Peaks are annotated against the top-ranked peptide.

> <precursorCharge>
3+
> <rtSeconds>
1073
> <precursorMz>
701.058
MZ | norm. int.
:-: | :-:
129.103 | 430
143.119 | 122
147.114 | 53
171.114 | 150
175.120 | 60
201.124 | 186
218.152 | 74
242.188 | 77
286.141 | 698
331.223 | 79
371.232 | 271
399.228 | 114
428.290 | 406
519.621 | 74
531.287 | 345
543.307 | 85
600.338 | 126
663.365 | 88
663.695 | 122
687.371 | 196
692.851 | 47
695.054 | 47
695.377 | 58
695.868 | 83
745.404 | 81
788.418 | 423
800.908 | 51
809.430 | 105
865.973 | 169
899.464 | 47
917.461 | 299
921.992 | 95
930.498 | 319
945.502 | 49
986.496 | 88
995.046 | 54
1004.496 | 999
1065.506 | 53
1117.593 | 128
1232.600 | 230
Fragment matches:
531.287: y9++
930.498: y16++
371.232: b3+
865.973: y15++
663.695: y17+++ M+1
809.430: y14++
921.992: y16-NH3++
663.365: y17+++
695.868: y12++
745.404: y13++
331.223: y2+
242.188: b2+
175.120: y1+
695.054: prec-H2O+++
Leading candidate: IKEIQVTLDGPQPVHDRR (90%)
Mods: none
Chemical formula: C91H153N29O28
Intensity explained: 27%
Protein: 4Fe4S-binding SPASM domain protein (DEACI_2036, A0A8S0WGU8)
Order taken from the database: T7-D9, G10-D16
Looks chimeric with: VADISETSGDPLAK/2 at m/z 701.86, with y1+ 147.114, b2+ 171.114, y2+ 218.152, b3+ 286.141, b4+ 399.228, y4+ 428.290, y6+ 600.338, y7+ 687.371, y8+ 788.418, y9+ 917.461, y10+ 1004.496

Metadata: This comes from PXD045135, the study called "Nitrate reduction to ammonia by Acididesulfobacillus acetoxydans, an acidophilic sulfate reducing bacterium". Biological source: Acididesulfobacillus acetoxydans. Sample details: strain: DSM 29876; material: cells; medium: anoxic basal medium with glycerol and yeast extract; time: mid-exponential phase; treatment: nitrate as electron acceptor (20 mM nitrate). Proteins were cut into peptides with trypsin. These are HCD spectra acquired on Orbitrap Exploris 480.